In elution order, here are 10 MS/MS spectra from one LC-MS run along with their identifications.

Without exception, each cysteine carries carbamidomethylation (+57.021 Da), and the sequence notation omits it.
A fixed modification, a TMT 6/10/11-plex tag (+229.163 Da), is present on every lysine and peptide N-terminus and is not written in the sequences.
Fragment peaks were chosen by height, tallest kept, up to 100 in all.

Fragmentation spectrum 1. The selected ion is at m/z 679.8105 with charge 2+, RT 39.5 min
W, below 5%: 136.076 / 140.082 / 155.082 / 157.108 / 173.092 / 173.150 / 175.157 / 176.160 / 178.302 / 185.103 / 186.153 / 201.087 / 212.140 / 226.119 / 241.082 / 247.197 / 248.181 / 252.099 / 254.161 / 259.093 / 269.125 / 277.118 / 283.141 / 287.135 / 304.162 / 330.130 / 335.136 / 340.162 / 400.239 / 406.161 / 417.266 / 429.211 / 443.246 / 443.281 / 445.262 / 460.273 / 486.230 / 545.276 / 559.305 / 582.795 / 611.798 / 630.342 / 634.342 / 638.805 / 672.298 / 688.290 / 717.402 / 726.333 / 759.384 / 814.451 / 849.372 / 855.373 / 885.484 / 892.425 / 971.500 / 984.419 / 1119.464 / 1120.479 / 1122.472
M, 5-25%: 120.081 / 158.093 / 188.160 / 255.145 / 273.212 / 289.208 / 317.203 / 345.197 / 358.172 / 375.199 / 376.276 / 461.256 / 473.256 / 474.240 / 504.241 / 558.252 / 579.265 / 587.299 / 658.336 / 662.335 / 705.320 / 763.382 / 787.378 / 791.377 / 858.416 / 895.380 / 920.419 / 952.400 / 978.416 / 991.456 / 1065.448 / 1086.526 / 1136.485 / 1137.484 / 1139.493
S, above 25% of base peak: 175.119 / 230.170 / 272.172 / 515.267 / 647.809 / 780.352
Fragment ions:
175.119: y1 +R
304.162: y2 +E
375.199: y3 +A
504.241: y4 +E
780.352: y6 +FE
895.380: y7 +D
317.203: b1 +S
579.265: b3 +M(+15.99)D
726.333: b4 +F
855.373: b5 +E
984.419: b6 +E
157.108: y1-H2O
158.093: y1-NH3
287.135: y2-NH3
358.172: y3-NH3
486.230: y4-H2O
978.416: y8-CH4SO
400.239: b2-CH4SO
515.267: b3-CH4SO
662.335: b4-CH4SO
791.377: b5-CH4SO
920.419: b6-CH4SO
991.456: b7-CH4SO
289.208: a1
647.809: precursor-CH4SO++
330.130: internal-EEA
406.161: internal-FEE
120.081: imm(F)
230.170: whole tag
Best hit: SM(+15.99)DFEEAER (99%)
Probable co-eluting peptide: EDAPPEDK, charge 2, m/z 679.87; its peaks: y1 376.276, b2 474.240, b3 545.276, y4 717.402, y5 814.451, y6 885.484

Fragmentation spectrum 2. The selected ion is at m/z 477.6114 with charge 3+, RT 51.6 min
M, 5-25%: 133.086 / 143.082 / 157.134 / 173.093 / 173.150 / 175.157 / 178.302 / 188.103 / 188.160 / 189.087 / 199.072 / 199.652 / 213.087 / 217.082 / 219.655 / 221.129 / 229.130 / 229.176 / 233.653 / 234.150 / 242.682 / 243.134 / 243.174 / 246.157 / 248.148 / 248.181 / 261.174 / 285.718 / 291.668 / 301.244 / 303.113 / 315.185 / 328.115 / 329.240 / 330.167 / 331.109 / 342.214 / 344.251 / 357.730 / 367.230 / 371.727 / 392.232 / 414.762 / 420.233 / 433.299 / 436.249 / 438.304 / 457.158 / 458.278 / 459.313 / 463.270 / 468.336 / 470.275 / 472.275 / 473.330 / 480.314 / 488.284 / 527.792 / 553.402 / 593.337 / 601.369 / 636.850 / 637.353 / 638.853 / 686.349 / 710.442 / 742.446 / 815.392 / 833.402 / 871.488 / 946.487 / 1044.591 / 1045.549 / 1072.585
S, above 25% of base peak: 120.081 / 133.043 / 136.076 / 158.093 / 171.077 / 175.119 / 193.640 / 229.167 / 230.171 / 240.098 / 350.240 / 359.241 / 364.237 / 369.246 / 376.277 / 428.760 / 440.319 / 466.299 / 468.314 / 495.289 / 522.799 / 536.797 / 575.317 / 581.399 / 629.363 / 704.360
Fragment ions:
175.119: y1 +R
246.157: y2 +A
359.241: y3 +L
488.284: y4 +E
575.317: y5 +S
704.360: y6 +E
833.402: y7 +E
946.487: y8 +L
1045.549: y9 +V
193.640: b1++ +R
243.174: b2++ +V
364.237: b4++ +LE
428.760: b5++ +E
472.275: b6++ +S
1072.585: b7 +E
536.797: b7++
593.337: b8++ +L
158.093: y1-NH3
229.130: y2-NH3
342.214: y3-NH3
470.275: y4-H2O
686.349: y6-H2O
815.392: y7-H2O
468.314: b2-NH3
581.399: b3-NH3
710.442: b4-NH3
463.270: b6-H2O++
527.792: b7-H2O++
1044.591: a7
330.167: internal-SEL
230.171: whole tag
Best hit: RVLEESELAR (99%)

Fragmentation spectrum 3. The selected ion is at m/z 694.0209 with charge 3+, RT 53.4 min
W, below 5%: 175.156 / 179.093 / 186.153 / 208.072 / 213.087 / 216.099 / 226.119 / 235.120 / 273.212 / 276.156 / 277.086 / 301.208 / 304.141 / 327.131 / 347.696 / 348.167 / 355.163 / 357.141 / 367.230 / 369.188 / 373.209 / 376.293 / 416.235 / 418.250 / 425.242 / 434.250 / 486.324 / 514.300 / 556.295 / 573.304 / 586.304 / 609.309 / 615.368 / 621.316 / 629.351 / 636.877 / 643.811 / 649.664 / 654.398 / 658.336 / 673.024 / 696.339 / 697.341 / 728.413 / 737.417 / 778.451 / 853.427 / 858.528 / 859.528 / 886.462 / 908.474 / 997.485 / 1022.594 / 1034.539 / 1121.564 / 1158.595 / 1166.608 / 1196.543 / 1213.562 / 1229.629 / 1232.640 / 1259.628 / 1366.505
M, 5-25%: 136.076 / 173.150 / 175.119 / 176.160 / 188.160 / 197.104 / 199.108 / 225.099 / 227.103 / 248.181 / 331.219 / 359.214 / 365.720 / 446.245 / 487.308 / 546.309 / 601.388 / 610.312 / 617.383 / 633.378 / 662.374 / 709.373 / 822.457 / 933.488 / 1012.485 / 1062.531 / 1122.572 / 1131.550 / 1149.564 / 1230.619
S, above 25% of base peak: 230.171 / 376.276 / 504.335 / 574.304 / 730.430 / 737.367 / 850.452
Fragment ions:
376.276: y1 +K
504.335: y2 +Q
633.378: y3 +E
730.430: y4 +P
365.720: y4++
434.250: y5++ +H
359.214: b1 +E
446.245: b2 +S
574.304: b3 +Q
737.367: b4 +Y
850.452: b5 +L
997.485: b6 +M(+15.99)
1213.562: b8 +ES
486.324: y2-H2O
487.308: y2-NH3
615.368: y3-H2O
425.242: y5-H2O++
1166.608: y8-CH4SO
556.295: b3-H2O
933.488: b6-CH4SO
1062.531: b7-CH4SO
1149.564: b8-CH4SO
1196.543: b8-NH3
331.219: a1
418.250: a2
546.309: a3
709.373: a4
822.457: a5
197.104: internal-SH-CO
199.108: internal-PE-CO
216.099: internal-SQ
225.099: internal-SH
227.103: internal-PE
235.120: internal-HP
277.086: internal-M(+15.99)E
355.163: internal-PEQ
136.076: imm(Y)
230.171: whole tag
Best hit: ESQYLM(+15.99)ESHPEQK (99%)

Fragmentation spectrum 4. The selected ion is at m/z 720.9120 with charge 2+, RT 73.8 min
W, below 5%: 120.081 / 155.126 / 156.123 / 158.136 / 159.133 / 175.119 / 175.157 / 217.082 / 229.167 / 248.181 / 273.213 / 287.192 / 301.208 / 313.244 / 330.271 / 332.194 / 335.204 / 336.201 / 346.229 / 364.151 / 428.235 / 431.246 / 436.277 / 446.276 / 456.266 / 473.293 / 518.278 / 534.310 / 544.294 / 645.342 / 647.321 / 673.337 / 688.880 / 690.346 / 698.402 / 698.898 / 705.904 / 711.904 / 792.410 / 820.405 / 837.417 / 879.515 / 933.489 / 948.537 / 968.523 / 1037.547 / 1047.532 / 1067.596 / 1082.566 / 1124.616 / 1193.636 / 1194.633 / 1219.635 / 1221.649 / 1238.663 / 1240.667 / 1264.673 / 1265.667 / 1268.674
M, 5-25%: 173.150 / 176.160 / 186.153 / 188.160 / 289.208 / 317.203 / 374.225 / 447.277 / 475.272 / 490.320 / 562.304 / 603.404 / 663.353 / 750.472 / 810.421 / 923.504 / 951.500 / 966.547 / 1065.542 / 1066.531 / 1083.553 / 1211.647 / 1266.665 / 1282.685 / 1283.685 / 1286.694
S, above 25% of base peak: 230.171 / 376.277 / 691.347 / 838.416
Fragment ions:
376.277: y1 +K
490.320: y2 +N
603.404: y3 +L
750.472: y4 +F
879.515: y5 +E
966.547: y6 +S
1067.596: y7 +T
1124.616: y8 +G
317.203: b1 +S
374.225: b2 +G
475.272: b3 +T
562.304: b4 +S
691.347: b5 +E
838.416: b6 +F
951.500: b7 +L
1065.542: b8 +N
473.293: y2-NH3
948.537: y6-H2O
544.294: b4-H2O
673.337: b5-H2O
820.405: b6-H2O
933.489: b7-H2O
1047.532: b8-H2O
289.208: a1
346.229: a2
447.277: a3
534.310: a4
663.353: a5
810.421: a6
923.504: a7
1037.547: a8
711.904: precursor-H2O++
217.082: internal-SE
364.151: internal-SEF
120.081: imm(F)
230.171: whole tag
Best hit: SGTSEFLNK (99%)

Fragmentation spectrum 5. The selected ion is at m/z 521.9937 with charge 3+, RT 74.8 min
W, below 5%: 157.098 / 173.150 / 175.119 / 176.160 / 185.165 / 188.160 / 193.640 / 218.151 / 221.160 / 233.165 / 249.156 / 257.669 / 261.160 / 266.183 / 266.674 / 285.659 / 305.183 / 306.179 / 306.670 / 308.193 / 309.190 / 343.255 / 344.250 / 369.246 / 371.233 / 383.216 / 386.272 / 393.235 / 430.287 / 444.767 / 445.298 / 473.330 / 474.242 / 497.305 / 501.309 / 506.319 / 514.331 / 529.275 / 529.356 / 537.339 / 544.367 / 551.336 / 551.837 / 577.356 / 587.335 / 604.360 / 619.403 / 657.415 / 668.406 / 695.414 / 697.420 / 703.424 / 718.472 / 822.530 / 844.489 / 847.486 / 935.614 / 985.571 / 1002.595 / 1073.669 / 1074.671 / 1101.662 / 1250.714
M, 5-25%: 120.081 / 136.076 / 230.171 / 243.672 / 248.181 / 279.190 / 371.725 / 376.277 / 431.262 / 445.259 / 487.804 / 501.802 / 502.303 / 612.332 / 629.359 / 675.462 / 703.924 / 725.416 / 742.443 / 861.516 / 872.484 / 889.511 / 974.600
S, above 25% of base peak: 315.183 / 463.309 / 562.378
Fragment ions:
376.277: y1 +K
463.309: y2 +S
562.378: y3 +V
675.462: y4 +I
822.530: y5 +F
935.614: y6 +L
386.272: b1 +R
193.640: b1++
514.331: b2 +Q
257.669: b2++
629.359: b3 +D
315.183: b3++
742.443: b4 +L
371.725: b4++
889.511: b5 +F
445.259: b5++
1002.595: b6 +I
501.802: b6++
1101.662: b7 +V
551.336: b7++
445.298: y2-H2O
544.367: y3-H2O
497.305: b2-NH3
249.156: b2-NH3++
612.332: b3-NH3
306.179: b3-H2O++
306.670: b3-NH3++
725.416: b4-NH3
872.484: b5-NH3
985.571: b6-NH3
861.516: a5
974.600: a6
1073.669: a7
233.165: internal-LF-CO
261.160: internal-LF
120.081: imm(F)
230.171: whole tag
502.303: b6++ iso1
1074.671: a7 iso1
Best hit: RQDLFIVSK (99%)

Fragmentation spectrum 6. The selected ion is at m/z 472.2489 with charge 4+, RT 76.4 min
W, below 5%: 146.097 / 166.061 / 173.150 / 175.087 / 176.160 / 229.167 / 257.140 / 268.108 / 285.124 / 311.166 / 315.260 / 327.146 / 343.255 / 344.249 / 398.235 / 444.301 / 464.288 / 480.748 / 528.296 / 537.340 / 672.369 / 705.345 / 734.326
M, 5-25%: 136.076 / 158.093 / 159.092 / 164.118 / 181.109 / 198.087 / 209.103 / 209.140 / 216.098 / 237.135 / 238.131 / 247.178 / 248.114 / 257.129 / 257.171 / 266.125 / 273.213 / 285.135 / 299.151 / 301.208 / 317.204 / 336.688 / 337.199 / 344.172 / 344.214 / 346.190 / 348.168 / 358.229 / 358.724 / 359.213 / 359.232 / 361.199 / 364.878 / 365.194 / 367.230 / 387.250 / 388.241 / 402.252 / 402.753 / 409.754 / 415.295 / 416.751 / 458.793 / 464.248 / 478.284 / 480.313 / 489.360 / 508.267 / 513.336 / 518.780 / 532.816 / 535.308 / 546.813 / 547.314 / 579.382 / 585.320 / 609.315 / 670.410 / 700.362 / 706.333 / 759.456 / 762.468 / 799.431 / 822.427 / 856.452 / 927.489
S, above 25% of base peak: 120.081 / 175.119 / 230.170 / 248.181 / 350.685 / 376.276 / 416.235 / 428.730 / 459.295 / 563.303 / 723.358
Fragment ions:
175.119: y1 +R
361.199: y2 +W
508.267: y3 +F
609.315: y4 +T
723.358: y5 +N
822.427: y6 +V
301.208: b1 +A
416.235: b2 +D
563.303: b3 +F
700.362: b4 +H
350.685: b4++
799.431: b5 +V
856.452: b6 +G
428.730: b6++
927.489: b7 +A
464.248: b7++
158.093: y1-NH3
705.345: y5-H2O
706.333: y5-NH3
273.213: a1
388.241: a2
535.308: a3
672.369: a4
266.125: internal-GAH
365.194: internal-HVGA
120.081: imm(F)
159.092: imm(W)
230.170: whole tag
Best hit: ADFHVGAHVNTFWR (99%)

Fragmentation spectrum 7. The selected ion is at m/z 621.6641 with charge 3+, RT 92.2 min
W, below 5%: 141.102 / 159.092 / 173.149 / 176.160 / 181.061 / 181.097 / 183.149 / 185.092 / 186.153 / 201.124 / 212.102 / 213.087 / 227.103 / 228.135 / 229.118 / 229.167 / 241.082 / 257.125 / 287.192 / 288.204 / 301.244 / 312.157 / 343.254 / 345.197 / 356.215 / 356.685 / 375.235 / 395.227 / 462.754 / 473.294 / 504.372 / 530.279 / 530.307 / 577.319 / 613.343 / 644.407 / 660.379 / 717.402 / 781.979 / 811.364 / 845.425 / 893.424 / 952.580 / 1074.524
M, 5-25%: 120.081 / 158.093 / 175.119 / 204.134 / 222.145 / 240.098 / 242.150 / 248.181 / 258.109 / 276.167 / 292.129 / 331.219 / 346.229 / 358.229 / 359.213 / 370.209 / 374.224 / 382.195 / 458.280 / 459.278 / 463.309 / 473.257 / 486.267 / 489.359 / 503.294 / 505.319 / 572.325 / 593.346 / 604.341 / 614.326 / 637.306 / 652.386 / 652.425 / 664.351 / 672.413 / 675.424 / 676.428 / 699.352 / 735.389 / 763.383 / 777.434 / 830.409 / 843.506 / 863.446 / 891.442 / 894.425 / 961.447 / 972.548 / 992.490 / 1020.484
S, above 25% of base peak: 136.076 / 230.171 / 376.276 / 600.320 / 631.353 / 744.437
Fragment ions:
175.119: y1 +R
276.167: y2 +T
375.235: y3 +V
503.294: y4 +Q
631.353: y5 +Q
744.437: y6 +L
843.506: y7 +V
972.548: y8 +E
287.192: b1 +G
374.224: b2 +S
600.320: b4 +PE
763.383: b5 +Y
891.442: b6 +Q
1020.484: b7 +E
158.093: y1-NH3
486.267: y4-NH3
613.343: y5-H2O
614.326: y5-NH3
356.215: b2-H2O
346.229: a2
572.325: a4
735.389: a5
863.446: a6
992.490: a7
185.092: internal-SP
201.124: internal-VT
227.103: internal-PE
228.135: internal-QV
229.118: internal-EV
240.098: internal-QE-H2O
242.150: internal-LQ
257.125: internal-QQ
258.109: internal-QE
292.129: internal-YQ
370.209: internal-LQQ
136.076: imm(Y)
230.171: whole tag
Best hit: GSPEYQEVLQQVTR (90%)

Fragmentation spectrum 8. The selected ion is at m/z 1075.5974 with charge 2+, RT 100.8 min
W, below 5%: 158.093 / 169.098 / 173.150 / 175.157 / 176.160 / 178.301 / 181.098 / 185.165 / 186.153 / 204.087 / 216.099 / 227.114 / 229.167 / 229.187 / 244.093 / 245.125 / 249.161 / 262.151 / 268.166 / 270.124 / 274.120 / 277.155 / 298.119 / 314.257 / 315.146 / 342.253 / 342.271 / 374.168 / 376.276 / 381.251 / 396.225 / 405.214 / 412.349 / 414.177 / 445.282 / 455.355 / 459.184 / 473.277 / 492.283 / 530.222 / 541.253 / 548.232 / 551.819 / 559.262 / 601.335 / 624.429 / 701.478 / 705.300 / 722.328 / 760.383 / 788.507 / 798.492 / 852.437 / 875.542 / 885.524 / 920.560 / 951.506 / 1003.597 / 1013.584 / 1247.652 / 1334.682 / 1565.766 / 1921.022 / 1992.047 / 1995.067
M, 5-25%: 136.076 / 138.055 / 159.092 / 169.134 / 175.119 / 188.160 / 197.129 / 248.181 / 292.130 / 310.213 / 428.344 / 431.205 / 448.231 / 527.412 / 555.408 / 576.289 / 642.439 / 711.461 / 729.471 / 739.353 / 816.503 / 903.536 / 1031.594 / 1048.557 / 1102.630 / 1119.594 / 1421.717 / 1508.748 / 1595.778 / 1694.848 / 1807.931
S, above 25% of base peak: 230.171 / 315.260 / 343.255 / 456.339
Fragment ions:
175.119: y1 +R
262.151: y2 +S
448.231: y3 +W
576.289: y4 +Q
739.353: y5 +Y
852.437: y6 +I
951.506: y7 +V
1048.557: y8 +P
1119.594: y9 +A
1247.652: y10 +Q
1334.682: y11 +S
1421.717: y12 +S
1508.748: y13 +S
1595.778: y14 +S
1694.848: y15 +V
1807.931: y16 +I
343.255: b1 +L
456.339: b2 +I
555.408: b3 +V
642.439: b4 +S
729.471: b5 +S
816.503: b6 +S
903.536: b7 +S
1031.594: b8 +Q
1102.630: b9 +A
158.093: y1-NH3
245.125: y2-NH3
431.205: y3-NH3
559.262: y4-NH3
722.328: y5-NH3
624.429: b4-H2O
711.461: b5-H2O
798.492: b6-H2O
885.524: b7-H2O
1013.584: b8-H2O
315.260: a1
428.344: a2
527.412: a3
701.478: a5
788.507: a6
875.542: a7
1003.597: a8
169.098: internal-AP
169.134: internal-PV-CO
197.129: internal-PV
216.099: internal-SQ
249.161: internal-IY-CO
268.166: internal-APV
274.120: internal-WS
277.155: internal-IY
292.130: internal-YQ
310.213: internal-PVI
315.146: internal-QW
374.168: internal-SSQA
381.251: internal-APVI
396.225: internal-QAPV
405.214: internal-IYQ
473.277: internal-PVIY
601.335: internal-PVIYQ
136.076: imm(Y)
159.092: imm(W)
230.171: whole tag
Best hit: LIVSSSSQAPVIYQWSR (99%)

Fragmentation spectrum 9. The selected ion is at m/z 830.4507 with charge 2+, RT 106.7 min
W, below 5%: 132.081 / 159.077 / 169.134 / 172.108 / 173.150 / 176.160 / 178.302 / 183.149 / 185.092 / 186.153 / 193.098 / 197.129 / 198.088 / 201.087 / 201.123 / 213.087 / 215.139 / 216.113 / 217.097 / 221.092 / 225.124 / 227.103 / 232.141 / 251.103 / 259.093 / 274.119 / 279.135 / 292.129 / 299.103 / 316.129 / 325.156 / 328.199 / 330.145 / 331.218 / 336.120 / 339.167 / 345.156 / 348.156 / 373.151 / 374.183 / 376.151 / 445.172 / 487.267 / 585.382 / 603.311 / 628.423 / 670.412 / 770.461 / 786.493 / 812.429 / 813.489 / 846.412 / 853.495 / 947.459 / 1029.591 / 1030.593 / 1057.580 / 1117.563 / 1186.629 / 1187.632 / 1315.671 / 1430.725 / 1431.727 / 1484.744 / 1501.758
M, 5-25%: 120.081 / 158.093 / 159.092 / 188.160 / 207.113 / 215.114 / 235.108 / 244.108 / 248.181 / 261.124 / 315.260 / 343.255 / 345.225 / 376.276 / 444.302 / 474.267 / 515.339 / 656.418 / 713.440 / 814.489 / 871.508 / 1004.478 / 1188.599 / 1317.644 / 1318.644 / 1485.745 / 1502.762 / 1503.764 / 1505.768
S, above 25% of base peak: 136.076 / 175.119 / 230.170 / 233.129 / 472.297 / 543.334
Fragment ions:
175.119: y1 +R
232.141: y2 +G
345.225: y3 +L
474.267: y4 +E
603.311: y5 +E
846.412: y7 +GW
947.459: y8 +T
1004.478: y9 +G
1117.563: y10 +L
1188.599: y11 +A
1317.644: y12 +E
343.255: b1 +L
472.297: b2 +E
543.334: b3 +A
656.418: b4 +L
713.440: b5 +G
814.489: b6 +T
871.508: b7 +G
1057.580: b8 +W
1186.629: b9 +E
1315.671: b10 +E
158.093: y1-NH3
215.114: y2-NH3
328.199: y3-NH3
853.495: b7-H2O
315.260: a1
444.302: a2
515.339: a3
628.423: a4
786.493: a6
1029.591: a8
159.077: internal-GT
201.087: internal-EA
216.113: internal-GW-CO
244.108: internal-GW
259.093: internal-EE
316.129: internal-WE
345.156: internal-TGW
373.151: internal-GWE
445.172: internal-WEE
159.092: imm(W)
230.170: whole tag
1030.593: a8 iso1
1187.632: b9 iso1
1318.644: y12 iso1
Best hit: LEALGTGWEELGR (99%)

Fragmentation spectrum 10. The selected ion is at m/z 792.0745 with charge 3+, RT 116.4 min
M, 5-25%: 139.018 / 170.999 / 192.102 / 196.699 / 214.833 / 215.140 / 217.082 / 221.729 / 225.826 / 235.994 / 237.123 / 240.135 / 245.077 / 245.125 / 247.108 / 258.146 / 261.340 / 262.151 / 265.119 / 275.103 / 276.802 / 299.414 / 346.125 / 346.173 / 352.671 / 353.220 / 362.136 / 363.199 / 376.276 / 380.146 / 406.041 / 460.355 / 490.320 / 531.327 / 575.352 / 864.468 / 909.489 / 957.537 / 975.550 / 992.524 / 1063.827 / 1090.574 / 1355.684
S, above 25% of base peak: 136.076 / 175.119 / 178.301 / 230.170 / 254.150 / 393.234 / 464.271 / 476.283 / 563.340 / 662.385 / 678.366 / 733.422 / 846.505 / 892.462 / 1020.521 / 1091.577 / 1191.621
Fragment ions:
175.119: y1 +R
262.151: y2 +S
363.199: y3 +T
476.283: y4 +L
575.352: y5 +V
662.385: y6 +S
733.422: y7 +A
846.505: y8 +I
975.550: y9 +E
1090.574: y10 +D
1191.621: y11 +T
393.234: b1 +Y
464.271: b2 +A
563.340: b3 +V
678.366: b4 +D
892.462: b6 +DV
1020.521: b7 +Q
245.125: y2-NH3
346.173: y3-NH3
957.537: y9-H2O
864.468: a6
992.524: a7
215.140: internal-LT
217.082: internal-TD
237.123: internal-YT-CO
240.135: internal-ASV-H2O
245.077: internal-DE
247.108: internal-YT-H2O
258.146: internal-ASV
265.119: internal-YT
346.125: internal-TDE
362.136: internal-YTD-H2O
380.146: internal-YTD
136.076: imm(Y)
230.170: whole tag
Best hit: YAVDDVQYTDEIASVLTSR (99%)

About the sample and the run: The sample was obtained from Mus musculus. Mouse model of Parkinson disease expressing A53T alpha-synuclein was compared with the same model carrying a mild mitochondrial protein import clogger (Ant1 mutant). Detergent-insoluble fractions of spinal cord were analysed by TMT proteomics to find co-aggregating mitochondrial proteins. Experimental condition: material: spinal cord, Triton X-100 insoluble fraction; extract: 0.5% Triton X-100 insoluble fraction. Proteins were proteolysed with trypsin. These spectra were measured on Orbitrap Fusion Lumos.